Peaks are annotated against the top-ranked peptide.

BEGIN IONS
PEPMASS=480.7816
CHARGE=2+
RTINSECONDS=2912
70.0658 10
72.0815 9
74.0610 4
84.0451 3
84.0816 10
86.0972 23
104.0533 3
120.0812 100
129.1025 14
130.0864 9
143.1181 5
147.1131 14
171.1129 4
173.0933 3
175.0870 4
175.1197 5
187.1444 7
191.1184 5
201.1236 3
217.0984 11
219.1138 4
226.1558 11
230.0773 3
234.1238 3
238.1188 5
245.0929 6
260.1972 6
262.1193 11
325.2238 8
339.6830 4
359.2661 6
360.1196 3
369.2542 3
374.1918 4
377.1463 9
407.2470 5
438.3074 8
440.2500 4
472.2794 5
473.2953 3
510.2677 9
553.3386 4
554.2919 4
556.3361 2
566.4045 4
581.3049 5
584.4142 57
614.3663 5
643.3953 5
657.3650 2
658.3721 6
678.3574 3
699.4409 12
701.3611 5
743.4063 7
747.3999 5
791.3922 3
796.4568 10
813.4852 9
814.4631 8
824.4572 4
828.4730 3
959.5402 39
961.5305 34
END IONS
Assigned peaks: F immonium 120.0812 | y5 584.4142 | L/I immonium 86.0972 | y1 147.1131 | y1-H2O 129.1025 | y6 699.4409 | b2 262.1193 | internal PK 226.1558 | y7-NH3 796.4568 | P immonium 70.0658 | K-NH3 immonium 84.0816 | y1-NH3 130.0864 | y7 813.4852 | b3 377.1463 | V immonium 72.0815 | internal PKVL 438.3074 | internal PKV 325.2238 | y2 260.1972 | y3 359.2661 | b2-NH3 245.0929 | b6 701.3611 | y7 2+ 407.2470 | internal DPKV 440.2500 | a2 234.1238 | b3-NH3 360.1196 | internal ND 230.0773
Rank 1: FNDPKVLK
Assignment confidence: firm, 99%
Also possible: n/a
Formula: C45H73N11O12
Monoisotopic mass: 959.5440 Da
Error: +4.8 ppm
Matched intensity: 61%
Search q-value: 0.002
Protein match: Laminin subunit gamma-1 (LAMC1, P11047)
Position in protein: 264-271
Organism: Homo sapiens

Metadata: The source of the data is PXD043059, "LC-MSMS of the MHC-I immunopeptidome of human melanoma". The analysed material came from Homo sapiens. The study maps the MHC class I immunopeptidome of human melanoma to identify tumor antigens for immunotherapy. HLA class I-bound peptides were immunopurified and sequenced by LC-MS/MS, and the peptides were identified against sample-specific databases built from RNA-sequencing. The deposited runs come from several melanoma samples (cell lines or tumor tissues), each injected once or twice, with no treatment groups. Recorded for this sample: extract: MHC class I immunoprecipitated peptides. The peptides under study were measured in the absence of a protease digestion step. Run on orbitrap.